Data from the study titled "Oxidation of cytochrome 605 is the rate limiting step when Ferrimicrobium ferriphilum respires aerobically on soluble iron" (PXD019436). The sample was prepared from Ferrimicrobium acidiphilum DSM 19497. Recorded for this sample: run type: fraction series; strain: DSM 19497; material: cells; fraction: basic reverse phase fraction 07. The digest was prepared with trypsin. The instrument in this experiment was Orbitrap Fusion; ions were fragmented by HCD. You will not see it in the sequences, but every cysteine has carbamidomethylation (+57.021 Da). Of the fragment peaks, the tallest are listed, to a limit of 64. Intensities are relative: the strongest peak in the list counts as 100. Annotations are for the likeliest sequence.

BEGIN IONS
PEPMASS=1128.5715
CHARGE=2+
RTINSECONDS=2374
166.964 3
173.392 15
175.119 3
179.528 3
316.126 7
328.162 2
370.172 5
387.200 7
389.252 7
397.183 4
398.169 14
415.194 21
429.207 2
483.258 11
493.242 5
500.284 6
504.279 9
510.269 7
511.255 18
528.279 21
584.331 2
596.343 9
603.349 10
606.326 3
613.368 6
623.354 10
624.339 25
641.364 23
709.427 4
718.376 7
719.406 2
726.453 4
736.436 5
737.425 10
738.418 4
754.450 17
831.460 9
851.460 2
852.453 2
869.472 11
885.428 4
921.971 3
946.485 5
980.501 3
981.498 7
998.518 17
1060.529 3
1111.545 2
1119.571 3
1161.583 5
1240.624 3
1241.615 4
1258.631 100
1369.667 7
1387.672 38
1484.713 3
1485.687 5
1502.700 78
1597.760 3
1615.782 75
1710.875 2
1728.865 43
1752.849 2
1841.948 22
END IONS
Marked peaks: 175.119 is y(1) +R, 389.252 is y(3) +TL, 504.279 is y(4) +D, 603.349 is y(5) +V, 718.376 is y(6) +D, 831.460 is y(7) +L, 946.485 is y(8) +D, 1060.529 is y(9) +N, 1161.583 is y(10) +T, 1258.631 is y(11) +P, 1387.672 is y(12) +E, 1502.700 is y(13) +D, 1615.782 is y(14) +L, 1728.865 is y(15) +L, 1841.948 is y(16) +L, 316.126 is b(4), 415.194 is b(5) +V, 528.279 is b(6) +L, 641.364 is b(7) +L, 754.450 is b(8) +L, 869.472 is b(9) +D, 998.518 is b(10) +E, 1240.624 is y(11)-H2O, 1241.615 is y(11)-NH3, 1369.667 is y(12)-H2O, 1485.687 is y(13)-NH3, 1597.760 is y(14)-H2O, 397.183 is b(5)-H2O, 398.169 is b(5)-NH3, 510.269 is b(6)-H2O, 511.255 is b(6)-NH3, 623.354 is b(7)-H2O, 624.339 is b(7)-NH3, 736.436 is b(8)-H2O, 737.425 is b(8)-NH3, 851.460 is b(9)-H2O, 852.453 is b(9)-NH3, 980.501 is b(10)-H2O, 981.498 is b(10)-NH3, 387.200 is a(5), 500.284 is a(6), 613.368 is a(7), 726.453 is a(8), 1119.571 is precursor-H2O++, 328.162 is internal GGNV
Candidate sequences: {"SGGNVLLLDEPTNDLDVDTLR": "99%"}
Modified residues: none
Theoretical neutral mass: 2255.1281 Da
Precursor error: +0.1 ppm
Intensity explained: 89%
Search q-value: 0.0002
Order not shown by the fragments: S1-N4, T19-L20